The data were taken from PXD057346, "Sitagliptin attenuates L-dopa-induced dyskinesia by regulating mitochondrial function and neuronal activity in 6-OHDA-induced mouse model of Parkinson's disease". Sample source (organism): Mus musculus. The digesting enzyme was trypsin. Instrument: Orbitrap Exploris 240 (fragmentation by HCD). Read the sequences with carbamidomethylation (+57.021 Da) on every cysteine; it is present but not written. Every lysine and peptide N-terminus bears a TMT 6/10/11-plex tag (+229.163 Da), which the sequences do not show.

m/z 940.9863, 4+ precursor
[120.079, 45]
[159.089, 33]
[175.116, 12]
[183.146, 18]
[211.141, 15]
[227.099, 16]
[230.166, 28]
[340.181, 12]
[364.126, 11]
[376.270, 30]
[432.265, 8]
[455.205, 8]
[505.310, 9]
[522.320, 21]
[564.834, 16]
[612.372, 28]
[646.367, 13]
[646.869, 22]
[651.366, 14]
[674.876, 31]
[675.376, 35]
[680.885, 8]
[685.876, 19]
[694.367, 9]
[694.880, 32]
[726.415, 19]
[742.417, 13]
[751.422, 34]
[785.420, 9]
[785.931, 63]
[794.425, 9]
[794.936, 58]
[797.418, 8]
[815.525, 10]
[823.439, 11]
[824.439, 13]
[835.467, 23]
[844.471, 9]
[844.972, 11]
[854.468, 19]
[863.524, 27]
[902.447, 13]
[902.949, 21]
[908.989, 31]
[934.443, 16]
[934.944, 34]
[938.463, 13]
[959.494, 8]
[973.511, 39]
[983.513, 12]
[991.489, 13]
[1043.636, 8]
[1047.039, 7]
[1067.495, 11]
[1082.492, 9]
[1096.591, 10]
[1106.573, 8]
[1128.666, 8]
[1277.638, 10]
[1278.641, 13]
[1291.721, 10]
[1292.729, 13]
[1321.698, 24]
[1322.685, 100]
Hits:
#1 KLDLDNSGSLSVEEFM(+15.99)SLPELQQNPLVQR - secure
Mass error: -15.9 ppm; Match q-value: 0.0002; Protein: Calcineurin subunit B type 1 (Ppp3r1, Q63810); Taxon: Mus musculus; Order not shown by the fragments: K1-D3, L4-D5, N6-G8, M16-L18, P19-Q22, P25-Q28
Ion assignments: 175.116 is y1; 612.372 is y5; 726.415 is y6; 854.468 is y7; 1321.698 is y11; 815.525 is b3; 1043.636 is b5; 522.320 is b5²⁺; 651.366 is b8²⁺; 694.880 is b9²⁺; 751.422 is b10²⁺; 794.936 is b11²⁺; 844.471 is b12²⁺; 908.989 is b13²⁺; 973.511 is b14²⁺; 1047.039 is b15²⁺; 685.876 is b9-H2O²⁺; 742.417 is b10-H2O²⁺; 785.931 is b11-H2O²⁺; 835.467 is b12-H2O²⁺; 183.146 is internal LP-CO; 211.141 is internal LP; 227.099 is internal PE; 340.181 is internal LPE; 120.079 is imm(F); 230.166 is whole tag; 844.972 is b12²⁺+i
Apparently also in the isolation window: FKEPPAYGPM(+15.99)CDILWSDPLEDFGNEK, charge 4, m/z 940.46; its peaks: 376.270 is y1; 505.310 is y2; 823.439 is y5; 863.524 is b3; 938.463 is y6; 1128.666 is b6; 1277.638 is y9; 1291.721 is b7